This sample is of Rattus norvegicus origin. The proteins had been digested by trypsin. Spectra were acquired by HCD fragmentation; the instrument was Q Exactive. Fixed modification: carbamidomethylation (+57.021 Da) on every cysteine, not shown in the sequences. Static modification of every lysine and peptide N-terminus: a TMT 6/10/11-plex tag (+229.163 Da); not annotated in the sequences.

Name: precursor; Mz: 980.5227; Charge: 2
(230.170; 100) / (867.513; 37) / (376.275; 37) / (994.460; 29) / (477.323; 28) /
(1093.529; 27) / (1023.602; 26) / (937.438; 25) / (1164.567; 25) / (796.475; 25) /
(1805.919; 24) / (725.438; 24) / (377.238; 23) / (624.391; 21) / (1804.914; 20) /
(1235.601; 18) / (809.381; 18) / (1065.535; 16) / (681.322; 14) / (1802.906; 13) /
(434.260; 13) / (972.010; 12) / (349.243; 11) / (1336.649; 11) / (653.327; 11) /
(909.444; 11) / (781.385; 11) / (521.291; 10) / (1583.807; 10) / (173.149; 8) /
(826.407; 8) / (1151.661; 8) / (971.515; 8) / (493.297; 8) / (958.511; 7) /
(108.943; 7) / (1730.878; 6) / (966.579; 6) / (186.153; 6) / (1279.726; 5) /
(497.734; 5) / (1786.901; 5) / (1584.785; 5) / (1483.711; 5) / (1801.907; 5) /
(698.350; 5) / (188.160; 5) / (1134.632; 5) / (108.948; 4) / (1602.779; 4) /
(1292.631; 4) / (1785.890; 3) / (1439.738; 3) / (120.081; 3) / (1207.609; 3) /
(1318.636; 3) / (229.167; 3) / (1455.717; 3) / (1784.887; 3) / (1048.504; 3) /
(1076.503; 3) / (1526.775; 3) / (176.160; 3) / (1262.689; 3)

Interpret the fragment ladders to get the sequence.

A precursor at m/z 980.5227 with charge 2+ means a neutral mass of 1959.031 Da.

Reading the y ions from the C-terminus, with water plus a proton (19.018) as the start:
y1 376.275: +357.257 = K(+229.16)
y2 477.323: +101.048 = T
y3 624.391: +147.068 = F
y4 725.438: +101.047 = T
y5 796.475: +71.037 = A
y6 867.513: +71.038 = A
y7 966.579: +99.066 = V
y8 1023.602: +57.023 = G
y9 1151.661: +128.059 = Q
y10 1279.726: +128.065 = Q
y11 1439.738: +160.012 = C(+57.02)
y12 1526.775: +87.037 = S
y13 1583.807: +57.032 = G
MH+ - last y ion: 376.23 = F with the terminal +229.16

b ladder from the N-terminus, baseline proton = 1.007:
b1 377.238: +376.231 = F with the terminal +229.16
b2 434.260: +57.022 = G
b3 521.291: +87.031 = S
b4 681.322: +160.031 = C(+57.02)
b5 809.381: +128.059 = Q
b6 937.438: +128.057 = Q
b7 994.460: +57.022 = G
b8 1093.529: +99.069 = V
b9 1164.567: +71.038 = A
b10 1235.601: +71.034 = A
b11 1336.649: +101.048 = T
b12 1483.711: +147.062 = F
Delta (MH+ - H2O - last b): 458.32 = perhaps K(+229.16) + T (order unknown)

Record: peptide FGSCQQGVAATFTK, matched; mass 1959.029 Da, calculated.

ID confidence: very high
Ions assigned: y1 = 376.275; y2 = 477.323; y3 = 624.391; y4 = 725.438; y5 = 796.475; y6 = 867.513; y7 = 966.579; y8 = 1023.602; y9 = 1151.661; y10 = 1279.726; y11 = 1439.738; y12 = 1526.775; y13 = 1583.807; b1 = 377.238; b2 = 434.260; b3 = 521.291; b4 = 681.322; b5 = 809.381; b6 = 937.438; b7 = 994.460; b8 = 1093.529; b9 = 1164.567; b10 = 1235.601; b11 = 1336.649; b12 = 1483.711; y9-NH3 = 1134.632; y10-NH3 = 1262.689; b8-NH3 = 1076.503; b11-H2O = 1318.636; a1 = 349.243; a3 = 493.297; a4 = 653.327; a5 = 781.385; a6 = 909.444; a8 = 1065.535; a10 = 1207.609; a12 = 1455.717; precursor-H2O^2+ = 971.515; precursor-NH3^2+ = 972.010; immonium F = 120.081; intact tag = 230.170